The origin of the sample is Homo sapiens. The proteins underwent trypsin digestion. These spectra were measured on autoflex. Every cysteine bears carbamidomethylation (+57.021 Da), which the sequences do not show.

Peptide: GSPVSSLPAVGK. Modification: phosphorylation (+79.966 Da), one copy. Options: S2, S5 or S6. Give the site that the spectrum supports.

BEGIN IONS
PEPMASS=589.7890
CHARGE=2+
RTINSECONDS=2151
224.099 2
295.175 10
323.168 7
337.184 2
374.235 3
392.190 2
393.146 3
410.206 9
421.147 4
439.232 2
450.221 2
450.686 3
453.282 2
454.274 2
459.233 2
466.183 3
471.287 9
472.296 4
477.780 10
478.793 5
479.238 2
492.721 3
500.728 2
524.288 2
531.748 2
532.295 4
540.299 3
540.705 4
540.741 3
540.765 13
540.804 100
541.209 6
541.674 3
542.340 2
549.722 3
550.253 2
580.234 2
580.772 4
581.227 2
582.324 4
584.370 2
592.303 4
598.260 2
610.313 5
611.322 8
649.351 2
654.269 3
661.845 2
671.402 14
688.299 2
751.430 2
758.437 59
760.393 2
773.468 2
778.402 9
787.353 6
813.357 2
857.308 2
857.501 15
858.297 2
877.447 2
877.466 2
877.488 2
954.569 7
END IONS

The modified residue is S2: GS(ph)PVSSLPAVGK. Supporting ion data: y10++ at 477.780, y8+ at 758.437 and y9+ at 857.501. Fit: S2, not S5. The ions y7+ at 671.402, y8+ at 758.437 and y9+ at 857.501 fit S2 and not S6.

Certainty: 0.99
Peak labels: y4+ at 374.235 | y5+ at 471.287 | y6+ at 584.370 | y7+ at 671.402 | y8+ at 758.437 | y9+ at 857.501 | y10+ at 954.569 | y10++ at 477.780 | b4+ at 421.147 | b3-H3PO4+ at 224.099 | b4-H3PO4+ at 323.168 | b5-H3PO4+ at 410.206 | b7-H3PO4+ at 610.313 | b9-H3PO4+ at 778.402 | b10-H3PO4+ at 877.466 | parent-H3PO4++ at 540.804 | parent-H2O++ at 580.772